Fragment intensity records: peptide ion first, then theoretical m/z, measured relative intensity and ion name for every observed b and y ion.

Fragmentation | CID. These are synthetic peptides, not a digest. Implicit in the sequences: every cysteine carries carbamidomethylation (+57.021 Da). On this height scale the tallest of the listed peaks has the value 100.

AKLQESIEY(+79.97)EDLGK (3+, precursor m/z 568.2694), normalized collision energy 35
BEGIN PEAKS
200.139 | 9.0 b(2)
204.134 | 8.0 y(2)
216.626 | 2.0 y(4) 2+
221.145 | 3.0 b(4) 2+
281.148 | 3.0 y(5) 2+
285.666 | 5.0 b(5) 2+
313.223 | 7.0 b(3)
317.218 | 14.0 y(3)
329.182 | 9.0 b(6) 2+
385.724 | 15.0 b(7) 2+
402.662 | 13.0 y(6) 2+
432.245 | 20.0 y(4)
441.282 | 35.0 b(4)
450.245 | 57.0 b(8) 2+
467.184 | 100.0 y(7) 2+
523.726 | 33.0 y(8) 2+
561.288 | 23.0 y(5)
571.760 | 1.0 b(9) 2+
631.763 | 35.0 y(10) 2+
636.281 | 13.0 b(10) 2+
657.357 | 23.0 b(6)
693.795 | 13.0 b(11) 2+
695.792 | 7.0 y(11) 2+
750.337 | 26.0 b(12) 2+
752.334 | 31.0 y(12) 2+
770.441 | 50.0 b(7)
778.848 | 13.0 b(13) 2+
804.318 | 71.0 y(6)
816.382 | 4.0 y(13) 2+
899.483 | 9.0 b(8)
933.360 | 52.0 y(7)
1046.444 | 1.0 y(8)
1386.583 | 2.0 b(11)
END PEAKS

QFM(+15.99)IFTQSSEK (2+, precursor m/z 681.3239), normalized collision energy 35
BEGIN PEAKS
276.155 | 6.0 y(2)
340.167 | 2.0 y(6) 2+
363.187 | 8.0 y(3)
423.170 | 7.0 b(3)
450.219 | 29.0 y(4)
536.254 | 6.0 b(4)
543.760 | 10.0 y(9) 2+
578.278 | 22.0 y(5)
617.295 | 4.0 y(10) 2+
784.370 | 2.0 b(6)
826.394 | 100.0 y(7)
912.428 | 2.0 b(7)
939.478 | 33.0 y(8)
1086.514 | 16.0 y(9)
1215.535 | 2.0 b(10)
END PEAKS

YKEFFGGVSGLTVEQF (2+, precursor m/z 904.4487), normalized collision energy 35
BEGIN PEAKS
292.166 | 2.0 b(2)
294.145 | 5.0 y(2)
421.208 | 4.0 b(3)
423.187 | 9.0 y(3)
508.248 | 1.0 b(9) 2+
522.256 | 3.0 y(4)
568.277 | 7.0 b(4)
593.301 | 2.0 b(11) 2+
623.304 | 13.0 y(5)
643.824 | 5.0 b(12) 2+
693.359 | 7.0 b(13) 2+
715.345 | 25.0 b(5)
736.388 | 6.0 y(6)
757.880 | 21.0 b(14) 2+
772.366 | 25.0 b(6)
793.409 | 12.0 y(7)
821.909 | 100.0 b(15) 2+
822.917 | 45.0 y(15) 2+
829.388 | 14.0 b(7)
880.441 | 34.0 y(8)
928.456 | 55.0 b(8)
979.509 | 5.0 y(9)
1015.488 | 19.0 b(9)
1036.531 | 9.0 y(10)
1072.510 | 5.0 b(10)
1093.552 | 18.0 y(11)
1185.594 | 43.0 b(11)
1240.621 | 14.0 y(12)
1286.642 | 20.0 b(12)
1385.710 | 45.0 b(13)
1387.689 | 6.0 y(13)
1514.753 | 39.0 b(14)
1516.732 | 9.0 y(14)
END PEAKS

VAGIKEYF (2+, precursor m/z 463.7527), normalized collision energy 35
BEGIN PEAKS
166.086 | 16.0 y(1)
171.113 | 19.0 b(2)
228.134 | 4.0 b(3)
299.682 | 2.0 b(6) 2+
329.150 | 4.0 y(2)
341.218 | 7.0 b(4)
378.700 | 1.0 y(6) 2+
381.213 | 4.0 b(7) 2+
414.219 | 4.0 y(7) 2+
586.287 | 19.0 y(4)
598.356 | 4.0 b(6)
699.371 | 3.0 y(5)
756.393 | 100.0 y(6)
761.419 | 39.0 b(7)
827.430 | 16.0 y(7)
END PEAKS

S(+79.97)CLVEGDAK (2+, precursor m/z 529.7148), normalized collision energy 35
BEGIN PEAKS
218.150 | 15.0 y(2)
309.658 | 2.0 y(6) 2+
328.036 | 13.0 b(2)
333.177 | 10.0 y(3)
366.200 | 1.0 y(7) 2+
390.198 | 38.0 y(4)
441.120 | 63.0 b(3)
519.241 | 100.0 y(5)
540.189 | 31.0 b(4)
618.309 | 54.0 y(6)
669.231 | 13.0 b(5)
731.393 | 17.0 y(7)
841.280 | 10.0 b(7)
912.317 | 3.0 b(8)
END PEAKS

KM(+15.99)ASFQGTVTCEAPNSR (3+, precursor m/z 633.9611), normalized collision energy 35
BEGIN PEAKS
237.127 | 3.0 y(4) 2+
262.151 | 2.0 y(2)
276.138 | 1.0 b(2)
376.194 | 2.0 y(3)
417.182 | 11.0 y(7) 2+
434.207 | 7.0 b(4)
467.706 | 35.0 y(8) 2+
473.247 | 100.0 y(4)
483.739 | 11.0 b(9) 2+
517.240 | 6.0 y(9) 2+
534.263 | 23.0 b(10) 2+
544.284 | 45.0 y(5)
567.764 | 2.0 y(10) 2+
581.275 | 4.0 b(5)
596.275 | 7.0 y(11) 2+
614.278 | 17.0 b(11) 2+
660.304 | 2.0 y(12) 2+
673.326 | 26.0 y(6)
678.800 | 43.0 b(12) 2+
709.334 | 5.0 b(6)
714.318 | 81.0 b(13) 2+
762.845 | 2.0 b(14) 2+
766.355 | 3.0 b(7)
819.866 | 7.0 b(15) 2+
833.357 | 26.0 y(7)
863.382 | 6.0 b(16) 2+
867.403 | 7.0 b(8)
934.405 | 45.0 y(8)
966.471 | 16.0 b(9)
1033.473 | 4.0 y(9)
1067.519 | 5.0 b(10)
END PEAKS

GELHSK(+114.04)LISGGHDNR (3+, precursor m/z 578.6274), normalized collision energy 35
BEGIN PEAKS
175.119 | 4.5 y(1)
187.071 | 6.1 b(2)
219.111 | 3.0 b(4) 2+
271.128 | 12.1 y(4) 2+
289.162 | 83.3 y(2)
299.638 | 4.5 y(5) 2+
300.155 | 6.1 b(3)
328.149 | 15.1 y(6) 2+
371.665 | 63.6 y(7) 2+
383.696 | 4.5 b(6) 2+
404.189 | 13.6 y(3)
428.207 | 22.7 y(8) 2+
437.214 | 15.1 b(4)
440.238 | 27.3 b(7) 2+
484.749 | 12.1 y(9) 2+
496.780 | 48.5 b(8) 2+
524.246 | 24.2 b(5)
540.296 | 90.9 b(9) 2+
541.248 | 97.0 y(4)
568.807 | 34.8 b(10) 2+
597.317 | 6.1 b(11) 2+
598.269 | 24.2 y(5)
605.818 | 7.6 y(10) 2+
649.334 | 30.3 y(11) 2+
655.291 | 45.5 y(6)
665.847 | 21.2 b(12) 2+
717.863 | 40.9 y(12) 2+
723.360 | 100.0 b(13) 2+
742.323 | 95.4 y(7)
766.384 | 25.8 b(6)
774.406 | 22.7 y(13) 2+
780.382 | 9.1 b(14) 2+
838.927 | 9.1 y(14) 2+
855.407 | 33.3 y(8)
879.468 | 19.7 b(7)
968.491 | 3.0 y(9)
992.552 | 19.7 b(8)
1079.584 | 3.0 b(9)
1193.627 | 1.5 b(11)
END PEAKS

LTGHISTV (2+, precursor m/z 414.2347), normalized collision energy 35
BEGIN PEAKS
118.086 | 3.7 y(1)
215.139 | 35.4 b(2)
219.134 | 36.6 y(2)
306.166 | 15.9 y(3)
307.169 | 4.9 y(6) 2+
355.695 | 36.6 b(7) 2+
357.693 | 4.9 y(7) 2+
409.219 | 3.7 b(4)
419.250 | 2.4 y(4)
522.303 | 42.7 b(5)
556.309 | 1.2 y(5)
609.336 | 46.3 b(6)
613.330 | 100.0 y(6)
710.383 | 96.3 b(7)
714.378 | 52.4 y(7)
END PEAKS